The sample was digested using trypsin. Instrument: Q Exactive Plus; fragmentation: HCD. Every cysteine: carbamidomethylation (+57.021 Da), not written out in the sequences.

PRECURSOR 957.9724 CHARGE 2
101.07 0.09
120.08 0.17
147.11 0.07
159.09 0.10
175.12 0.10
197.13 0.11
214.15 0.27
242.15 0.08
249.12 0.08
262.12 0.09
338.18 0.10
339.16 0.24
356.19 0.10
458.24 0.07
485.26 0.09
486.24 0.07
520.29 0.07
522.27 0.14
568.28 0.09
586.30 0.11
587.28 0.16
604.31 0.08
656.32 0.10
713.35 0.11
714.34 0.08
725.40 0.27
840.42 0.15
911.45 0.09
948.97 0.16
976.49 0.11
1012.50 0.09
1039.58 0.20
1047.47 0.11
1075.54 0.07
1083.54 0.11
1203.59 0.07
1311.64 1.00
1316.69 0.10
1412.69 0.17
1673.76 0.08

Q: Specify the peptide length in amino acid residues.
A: 18 residues long.

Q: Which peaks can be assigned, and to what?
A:
  147.11 y1
  725.40 y7
  840.42 y8
  911.45 y9
  1012.50 y10
  1083.54 y11
  1311.64 y13
  656.32 y13++
  1412.69 y14
  242.15 b2
  356.19 b3
  604.31 b5
  338.18 b3-H2O
  339.16 b3-NH3
  486.24 b4-NH3
  586.30 b5-H2O
  587.28 b5-NH3
  101.07 a1
  214.15 a2
  948.97 prec-H2O++
  249.12 int(FT)
  262.12 int(NF)
  120.08 Imm-F

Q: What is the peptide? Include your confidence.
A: QINFTPMATAN(+0.98)GGFAFVK 0.99

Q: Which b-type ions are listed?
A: b2, b3 and b5.

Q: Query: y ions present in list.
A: y1, y7, y8, y9, y10, y11, y13 and y14.